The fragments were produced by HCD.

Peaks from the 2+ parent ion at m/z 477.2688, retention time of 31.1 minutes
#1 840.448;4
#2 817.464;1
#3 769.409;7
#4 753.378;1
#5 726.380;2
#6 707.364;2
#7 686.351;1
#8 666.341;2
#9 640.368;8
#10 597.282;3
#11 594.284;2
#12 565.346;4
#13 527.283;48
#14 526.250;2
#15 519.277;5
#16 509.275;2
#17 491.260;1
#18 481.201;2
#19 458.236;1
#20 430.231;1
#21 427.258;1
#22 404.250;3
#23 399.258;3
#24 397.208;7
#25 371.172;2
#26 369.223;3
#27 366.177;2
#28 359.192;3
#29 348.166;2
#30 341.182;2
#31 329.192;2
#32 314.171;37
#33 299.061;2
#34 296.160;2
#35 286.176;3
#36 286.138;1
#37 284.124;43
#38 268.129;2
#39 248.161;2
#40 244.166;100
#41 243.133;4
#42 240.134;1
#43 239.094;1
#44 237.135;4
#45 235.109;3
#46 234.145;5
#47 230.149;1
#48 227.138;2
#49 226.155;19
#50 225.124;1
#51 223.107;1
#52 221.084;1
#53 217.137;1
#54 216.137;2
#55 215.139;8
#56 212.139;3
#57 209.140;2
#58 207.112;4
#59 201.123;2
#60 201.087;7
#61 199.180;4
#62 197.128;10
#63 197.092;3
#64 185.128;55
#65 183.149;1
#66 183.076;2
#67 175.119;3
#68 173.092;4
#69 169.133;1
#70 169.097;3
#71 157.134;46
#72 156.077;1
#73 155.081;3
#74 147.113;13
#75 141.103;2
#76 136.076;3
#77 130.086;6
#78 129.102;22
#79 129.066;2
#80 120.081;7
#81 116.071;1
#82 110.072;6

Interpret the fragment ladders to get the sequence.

The neutral mass is 952.523 Da for the 2+ precursor at m/z 477.2688.

We read the y series from the C-terminus, starting from water plus a proton (19.018):
y1 147.113: +128.095 = K
y2 244.166: +97.053 = P
y3 359.192: +115.026 = D
y4 430.231: +71.039 = A
y5 527.283: +97.052 = P
y6 640.368: +113.085 = L/I
y7 769.409: +129.041 = E
y8 840.448: +71.039 = A
Whole peptide (MH+) minus the last y ion: 113.08 = L/I

In the b series, reading runs from the N-terminus and begins at a proton (1.007):
b2 185.128: +184.121 = a gap, perhaps A + L/I
b3 314.171: +129.043 = E
b4 427.258: +113.087 = L/I

The spectrum is assigned to LAEIPADPK, calculated mass 952.523 Da. The mass differences alone cannot distinguish L from I.

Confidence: confident
Assignments: 244.17 = y2, 185.13 = b2, 527.28 = y5, 157.13 = a2, 284.12 = PAD internal, 314.17 = b3, 129.10 = y1-H2O, 226.16 = y2-H2O, 147.11 = y1, 640.37 = y6, 215.14 = EI-CO internal, 201.09 = AE internal, 769.41 = y7, 397.21 = IPAD internal, 130.09 = y1-NH3, 840.45 = y8, 173.09 = AE-CO internal, 243.13 = EI internal, 286.18 = a3, 169.10 = PA internal, 399.26 = a4, 359.19 = y3, 509.28 = y5-H2O, 296.16 = b3-H2O, 141.10 = PA-CO internal, 227.14 = y2-NH3, 341.18 = y3-H2O, 183.08 = AE-H2O internal, 225.12 = EI-H2O internal, 427.26 = b4, 430.23 = y4